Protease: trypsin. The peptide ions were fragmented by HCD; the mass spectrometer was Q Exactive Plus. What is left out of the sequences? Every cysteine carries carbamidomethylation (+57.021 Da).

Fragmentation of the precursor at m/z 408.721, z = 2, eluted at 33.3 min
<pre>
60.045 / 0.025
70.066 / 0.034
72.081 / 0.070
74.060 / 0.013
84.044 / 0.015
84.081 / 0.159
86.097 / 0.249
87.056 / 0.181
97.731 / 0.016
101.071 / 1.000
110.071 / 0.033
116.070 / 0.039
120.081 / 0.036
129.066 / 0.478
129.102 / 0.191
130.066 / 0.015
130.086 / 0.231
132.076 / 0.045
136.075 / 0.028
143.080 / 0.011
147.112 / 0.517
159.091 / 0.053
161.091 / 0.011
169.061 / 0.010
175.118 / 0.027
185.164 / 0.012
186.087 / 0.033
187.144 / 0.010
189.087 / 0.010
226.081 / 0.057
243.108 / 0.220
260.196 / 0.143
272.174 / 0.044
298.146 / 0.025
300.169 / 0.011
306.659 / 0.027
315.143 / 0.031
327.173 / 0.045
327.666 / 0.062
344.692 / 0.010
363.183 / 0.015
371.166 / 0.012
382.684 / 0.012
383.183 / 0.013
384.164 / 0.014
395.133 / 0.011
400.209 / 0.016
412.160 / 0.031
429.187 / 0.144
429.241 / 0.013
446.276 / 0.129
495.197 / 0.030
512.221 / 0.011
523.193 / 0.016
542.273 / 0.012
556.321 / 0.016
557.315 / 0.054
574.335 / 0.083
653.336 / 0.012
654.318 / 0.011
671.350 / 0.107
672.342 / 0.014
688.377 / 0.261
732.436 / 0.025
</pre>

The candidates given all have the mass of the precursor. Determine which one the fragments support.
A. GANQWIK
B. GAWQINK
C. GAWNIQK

GANQWIK, candidate A.

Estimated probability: 0.98
Assignments:
84.044: Q-NH3 immonium
84.081: K-NH3 immonium
86.097: L/I immonium
87.056: N immonium
101.071: a2
129.066: b2
129.102: y1-H2O
130.086: y1-NH3
147.112: y1
159.091: W immonium
186.087: internal AN
226.081: b3-NH3
243.108: b3
260.196: y2
272.174: internal WI-CO
300.169: internal WI
315.143: internal QW
344.692: y5 2+
371.166: b4
400.209: prec-NH3 2+
429.187: internal NQW
446.276: y3
542.273: internal NQWI
556.321: y4-H2O
574.335: y4
671.350: y5-NH3
688.377: y5